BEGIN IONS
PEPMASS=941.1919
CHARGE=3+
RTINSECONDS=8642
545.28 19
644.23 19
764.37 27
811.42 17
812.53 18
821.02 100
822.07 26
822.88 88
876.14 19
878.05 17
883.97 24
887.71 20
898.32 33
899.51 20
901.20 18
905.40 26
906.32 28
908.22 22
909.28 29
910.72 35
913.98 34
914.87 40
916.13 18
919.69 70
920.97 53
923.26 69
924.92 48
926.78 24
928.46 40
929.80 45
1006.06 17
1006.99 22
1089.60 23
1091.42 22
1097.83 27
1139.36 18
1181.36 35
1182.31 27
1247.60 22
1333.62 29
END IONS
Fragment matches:
545.28	y4
644.23	y5 +V
764.37	y11++
821.02	y12++ +L
913.98	y14++ +AD
1006.06	y16++ +SP
1091.42	y18++ +GL
1247.60	y22++
811.42	b7
898.32	b8 +S
1089.60	b18++
1139.36	b19++ +V
899.51	b8 isotope
Top candidate: [+229.1629]-VAAGLGLSPADLPNGK[+229.1629]EEVPIC[+57.0215]R
Est. probability: 0.90
Modified residues: a TMT 6/10/11-plex tag on the N-terminus, a TMT 6/10/11-plex tag on K16 and carbamidomethylation on C22; Molecular formula: C118[13C]8H211N31[15N]2O37S; Monoisotopic mass: 2820.5573 Da; Mass error: -1.2 ppm; Bond coverage: 9 of 22; Protein's organism: Homo sapiens; Measured neutral mass: 2820.554 Da; Residues whose order the peaks leave open: A2-L5, G6-L7, A10-D11, P13-E18, P20-R23

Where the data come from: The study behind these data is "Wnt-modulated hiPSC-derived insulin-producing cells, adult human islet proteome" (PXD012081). Sample from Homo sapiens. Sample conditions: run type: fraction series; material: hiPSC-derived pancreatic endocrine cells and adult pancreatic islets (mixed in TMT pool); extract: basic pH reversed-phase peptide fraction. enzyme=trypsin. Recorded with CID fragmentation (instrument: Orbitrap Fusion). The fragment scans are low resolution (about ±0.5 m/z).